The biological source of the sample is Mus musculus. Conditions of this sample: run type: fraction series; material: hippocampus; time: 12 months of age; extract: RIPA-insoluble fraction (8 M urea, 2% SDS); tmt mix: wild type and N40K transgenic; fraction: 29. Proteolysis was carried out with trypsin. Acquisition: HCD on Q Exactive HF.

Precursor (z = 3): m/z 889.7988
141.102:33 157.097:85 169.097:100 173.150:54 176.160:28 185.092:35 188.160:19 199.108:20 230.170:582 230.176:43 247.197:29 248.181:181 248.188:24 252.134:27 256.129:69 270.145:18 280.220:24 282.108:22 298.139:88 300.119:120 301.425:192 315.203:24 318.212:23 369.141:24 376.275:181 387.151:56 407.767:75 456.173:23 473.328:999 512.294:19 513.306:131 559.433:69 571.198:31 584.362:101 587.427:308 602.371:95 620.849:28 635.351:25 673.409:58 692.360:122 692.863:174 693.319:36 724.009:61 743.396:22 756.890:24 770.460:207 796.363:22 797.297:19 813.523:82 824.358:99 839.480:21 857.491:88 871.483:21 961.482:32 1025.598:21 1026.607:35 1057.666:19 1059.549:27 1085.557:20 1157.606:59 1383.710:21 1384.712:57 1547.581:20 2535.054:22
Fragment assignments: y1 +K[+229.1629] (376.275) | y2 +P (473.328) | y3 +E (602.371) | y4 +A (673.409) | y5 +P (770.460) | y6 +S (857.491) | y8 +SD (1059.549) | b1 +[+229.1629]-K[+229.1629] (587.427) | b3 +PE (813.523) | b5 +PD (1025.598) | b5 2+ (513.306) | b9 (1383.710) | b9 2+ (692.360) | y3-H2O (584.362) | y6-H2O (839.480) | a1 (559.433) | internal-PA-CO (141.102) | internal-PS-CO (157.097) | internal-PA (169.097) | internal-PS (185.092) | internal-SPA (256.129) | internal-PSD-H2O (282.108) | internal-PAE (298.139) | internal-PSD (300.119) | internal-PSDS (387.151) | internal-PDGGE (456.173) | internal-PDGGED (571.198) | whole tag (230.170) | b9 2+ iso1 (692.863)
Peptide matches: {"[+229.1629]-K[+229.1629]PEPDGGEDQPSDSPAEPK[+229.1629]": "99%"}
Formula: C106[13C]12H186N25[15N]3O41; Cleavages seen: 11 of 18; Protein's organism: Mus musculus; Stretches of unproven order: P2-E3, P4-D5, G6-D9, Q10-P11, S12-D13